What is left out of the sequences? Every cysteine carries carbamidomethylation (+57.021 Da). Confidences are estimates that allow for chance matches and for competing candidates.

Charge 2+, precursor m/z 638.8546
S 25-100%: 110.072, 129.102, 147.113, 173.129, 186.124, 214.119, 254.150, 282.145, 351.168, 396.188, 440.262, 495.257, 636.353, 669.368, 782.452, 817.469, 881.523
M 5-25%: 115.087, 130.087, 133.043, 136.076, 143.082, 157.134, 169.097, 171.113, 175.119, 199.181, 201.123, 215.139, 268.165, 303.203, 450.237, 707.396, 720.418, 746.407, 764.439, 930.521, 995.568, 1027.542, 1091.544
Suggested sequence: (-17.03)-QAVNVLTQHGVK - high
Mods: cyclisation to pyroglutamate on the N-terminus
Theoretical neutral mass: 1275.6935 Da
Mass error: +0.9 ppm
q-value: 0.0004
Precursor neutral mass: 1275.695 Da
Order not shown by the fragments: Q1-V3, T7-Q8, G10-V11
Fragment ions: 782.452: y7, 214.119: internal VN, 669.368: y6, 495.257: b5, 396.188: b4, 282.145: b3, 186.124: internal VN-CO, 440.262: y4, 129.102: y1-H2O, 254.150: a3, 881.523: y8, 147.113: y1, 110.072: immonium H, 303.203: y3, 130.087: y1-NH3, 995.568: y9, 764.439: y7-H2O, 171.113: internal AV, 215.139: internal LT

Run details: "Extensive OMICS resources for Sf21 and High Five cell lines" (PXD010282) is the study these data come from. Species listed for the study: Spodoptera frugiperda and Trichoplusia ni. The sample: strain: Sf21; material: cells; extract: tryptic peptides, high pH reversed-phase prefractionated; method: MaxQuant Andromeda peak list, HCD FTMS. Digestion protease: trypsin. Charge deconvolution was applied to those fragments whose charge was readable.